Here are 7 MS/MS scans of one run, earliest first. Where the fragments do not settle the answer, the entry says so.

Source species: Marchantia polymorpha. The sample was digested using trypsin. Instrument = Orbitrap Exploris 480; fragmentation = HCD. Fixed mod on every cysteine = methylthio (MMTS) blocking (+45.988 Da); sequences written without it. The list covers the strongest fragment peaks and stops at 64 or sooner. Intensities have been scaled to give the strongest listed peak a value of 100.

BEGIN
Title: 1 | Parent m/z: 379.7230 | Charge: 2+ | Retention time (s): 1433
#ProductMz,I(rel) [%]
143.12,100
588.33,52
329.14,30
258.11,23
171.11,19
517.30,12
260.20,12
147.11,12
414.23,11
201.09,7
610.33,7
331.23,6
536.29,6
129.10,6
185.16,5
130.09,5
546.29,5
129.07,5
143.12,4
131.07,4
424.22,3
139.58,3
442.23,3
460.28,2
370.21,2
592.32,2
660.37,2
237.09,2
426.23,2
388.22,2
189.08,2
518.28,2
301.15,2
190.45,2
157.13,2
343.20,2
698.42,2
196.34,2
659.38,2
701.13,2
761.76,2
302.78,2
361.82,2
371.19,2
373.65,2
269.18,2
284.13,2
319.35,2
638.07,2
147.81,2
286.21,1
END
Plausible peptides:
1. VAQEALK [0.65]
2. GLQEAIK [0.25]
More than one sequence is compatible with the scan.
Matched peaks for the first candidate: [(147.11, "y1"), (260.20, "y2"), (331.23, "y3"), (460.28, "y4"), (588.33, "y5"), (659.38, "y6"), (171.11, "b2"), (129.10, "y1-H2O"), (130.09, "y1-NH3"), (143.12, "a2"), (201.09, "internal EA"), (258.11, "internal QE"), (329.14, "internal AQE"), (442.23, "internal QEAL")]

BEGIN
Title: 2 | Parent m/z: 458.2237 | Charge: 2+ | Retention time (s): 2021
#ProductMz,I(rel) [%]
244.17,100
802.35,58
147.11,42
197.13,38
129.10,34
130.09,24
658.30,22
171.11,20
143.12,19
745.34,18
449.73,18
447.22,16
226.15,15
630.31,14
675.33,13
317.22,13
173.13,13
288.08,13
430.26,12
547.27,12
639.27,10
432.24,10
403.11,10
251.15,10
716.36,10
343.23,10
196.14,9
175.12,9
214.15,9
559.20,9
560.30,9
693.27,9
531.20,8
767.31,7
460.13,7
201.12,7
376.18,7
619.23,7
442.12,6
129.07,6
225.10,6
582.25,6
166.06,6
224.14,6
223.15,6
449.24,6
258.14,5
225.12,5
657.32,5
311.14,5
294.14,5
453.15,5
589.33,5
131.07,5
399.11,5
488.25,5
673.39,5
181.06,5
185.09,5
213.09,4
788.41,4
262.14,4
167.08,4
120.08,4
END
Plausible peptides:
1. LGDGDDVPK [0.95]
Matched peaks: [(147.11, "y1"), (244.17, "y2"), (343.23, "y3"), (630.31, "y6"), (745.34, "y7"), (802.35, "y8"), (171.11, "b2"), (129.10, "y1-H2O"), (130.09, "y1-NH3"), (226.15, "y2-H2O"), (143.12, "a2"), (258.14, "a3"), (288.08, "internal DGD"), (403.11, "internal DGDD")]

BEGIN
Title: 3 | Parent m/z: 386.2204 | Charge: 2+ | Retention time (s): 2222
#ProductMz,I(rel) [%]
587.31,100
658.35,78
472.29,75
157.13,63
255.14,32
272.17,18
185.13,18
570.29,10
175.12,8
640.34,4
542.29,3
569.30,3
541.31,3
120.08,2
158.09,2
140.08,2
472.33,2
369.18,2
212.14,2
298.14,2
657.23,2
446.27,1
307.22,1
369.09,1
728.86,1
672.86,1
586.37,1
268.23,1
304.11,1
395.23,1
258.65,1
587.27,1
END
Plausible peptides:
1. LASDIPR [0.65]
2. LADSIPR [0.05]
Two adjacent residues could be the other way round.
Matched peaks for the first candidate: [(175.12, "y1"), (272.17, "y2"), (587.31, "y5"), (658.35, "y6"), (185.13, "b2"), (158.09, "y1-NH3"), (255.14, "y2-NH3"), (569.30, "y5-H2O"), (570.29, "y5-NH3"), (640.34, "y6-H2O"), (369.18, "b4-H2O"), (157.13, "a2")]

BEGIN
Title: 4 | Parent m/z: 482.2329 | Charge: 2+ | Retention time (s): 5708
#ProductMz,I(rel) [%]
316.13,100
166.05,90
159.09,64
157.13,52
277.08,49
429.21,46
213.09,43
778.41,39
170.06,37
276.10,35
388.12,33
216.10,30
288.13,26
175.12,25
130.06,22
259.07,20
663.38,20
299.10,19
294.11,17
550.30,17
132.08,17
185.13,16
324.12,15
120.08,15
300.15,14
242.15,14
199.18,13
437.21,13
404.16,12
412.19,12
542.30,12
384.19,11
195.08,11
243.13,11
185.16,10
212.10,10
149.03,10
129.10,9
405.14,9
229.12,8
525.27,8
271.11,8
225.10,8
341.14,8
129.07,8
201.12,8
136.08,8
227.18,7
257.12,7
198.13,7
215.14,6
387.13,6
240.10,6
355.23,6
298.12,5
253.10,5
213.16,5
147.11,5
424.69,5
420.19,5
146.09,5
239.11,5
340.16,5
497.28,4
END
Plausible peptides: unidentified

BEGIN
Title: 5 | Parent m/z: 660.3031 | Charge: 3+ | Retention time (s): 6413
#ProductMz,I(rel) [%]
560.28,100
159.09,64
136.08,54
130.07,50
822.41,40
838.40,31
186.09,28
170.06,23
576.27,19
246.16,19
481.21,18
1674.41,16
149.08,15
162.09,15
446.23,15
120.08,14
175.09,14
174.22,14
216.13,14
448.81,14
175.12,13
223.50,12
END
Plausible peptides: not identified

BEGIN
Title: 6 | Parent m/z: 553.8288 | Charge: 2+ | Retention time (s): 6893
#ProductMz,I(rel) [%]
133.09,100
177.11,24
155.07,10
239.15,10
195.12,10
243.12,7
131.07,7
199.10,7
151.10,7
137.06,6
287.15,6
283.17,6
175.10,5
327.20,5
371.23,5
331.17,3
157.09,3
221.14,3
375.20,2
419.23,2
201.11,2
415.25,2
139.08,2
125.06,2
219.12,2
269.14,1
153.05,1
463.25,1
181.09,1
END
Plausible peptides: no confident match

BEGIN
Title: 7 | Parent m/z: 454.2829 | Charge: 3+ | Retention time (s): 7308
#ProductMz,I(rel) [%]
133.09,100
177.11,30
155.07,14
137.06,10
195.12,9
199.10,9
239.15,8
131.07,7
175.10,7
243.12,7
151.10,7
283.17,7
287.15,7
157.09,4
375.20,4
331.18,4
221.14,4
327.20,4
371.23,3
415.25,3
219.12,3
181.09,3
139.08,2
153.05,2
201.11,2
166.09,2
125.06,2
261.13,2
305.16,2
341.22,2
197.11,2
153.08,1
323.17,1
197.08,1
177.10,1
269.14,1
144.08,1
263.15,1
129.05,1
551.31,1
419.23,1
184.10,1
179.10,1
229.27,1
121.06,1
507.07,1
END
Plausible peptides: no reliable match